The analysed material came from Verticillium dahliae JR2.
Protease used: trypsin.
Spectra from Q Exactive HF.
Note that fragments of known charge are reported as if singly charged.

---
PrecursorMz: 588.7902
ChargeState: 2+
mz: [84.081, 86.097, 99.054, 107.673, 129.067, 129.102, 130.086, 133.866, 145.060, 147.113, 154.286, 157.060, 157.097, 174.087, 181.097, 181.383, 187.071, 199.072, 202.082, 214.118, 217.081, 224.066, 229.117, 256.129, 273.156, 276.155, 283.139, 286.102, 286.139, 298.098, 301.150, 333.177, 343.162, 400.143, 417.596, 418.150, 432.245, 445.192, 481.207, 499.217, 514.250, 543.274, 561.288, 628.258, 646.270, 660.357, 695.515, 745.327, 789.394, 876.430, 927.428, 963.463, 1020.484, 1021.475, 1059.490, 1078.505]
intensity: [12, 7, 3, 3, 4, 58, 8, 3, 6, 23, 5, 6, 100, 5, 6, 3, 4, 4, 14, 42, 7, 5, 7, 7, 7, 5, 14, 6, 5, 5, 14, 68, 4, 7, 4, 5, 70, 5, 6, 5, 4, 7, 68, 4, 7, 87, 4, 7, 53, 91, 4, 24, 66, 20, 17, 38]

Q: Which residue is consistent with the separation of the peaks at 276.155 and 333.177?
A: With a residue mass of 57.021, glycine (G) matches the gap of 57.022.

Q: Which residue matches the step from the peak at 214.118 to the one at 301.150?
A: A residue mass of 87.032, that of serine (S), matches the observed gap of 87.032.

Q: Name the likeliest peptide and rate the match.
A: {"VGGSSEVEVGEK": 0.99}

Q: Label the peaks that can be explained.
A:
mz,ion
84.081,K-NH3 immonium
129.102,a2
130.086,y1-NH3
145.060,internal-GS
147.113,y1
157.097,b2
187.071,internal-GE
199.072,internal-SE-H2O
202.082,internal-GGS
214.118,b3
217.081,internal-SE
229.117,internal-EV
273.156,a4
276.155,y2
283.139,b4-H2O
286.139,internal-EVG
301.150,b4
333.177,y3
432.245,y4
445.192,internal-SEVE
499.217,b6-H2O
543.274,y5-H2O
561.288,y5
660.357,y6
789.394,y7
876.430,y8
963.463,y9
1020.484,y10
1059.490,y11-H2O

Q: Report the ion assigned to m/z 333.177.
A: The identity of the m/z 333.177 peak is y3: the last 3 residues (GEK), charge 1+.

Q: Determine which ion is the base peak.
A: m/z 157.097, ion b2, the first 2 residues (VG), charge 1+.

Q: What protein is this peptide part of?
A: Heat shock protein 60 (BJF96_g241, A0AA44WSX1), residues 413 to 424; the same sequence is also encoded elsewhere (other genes: 1).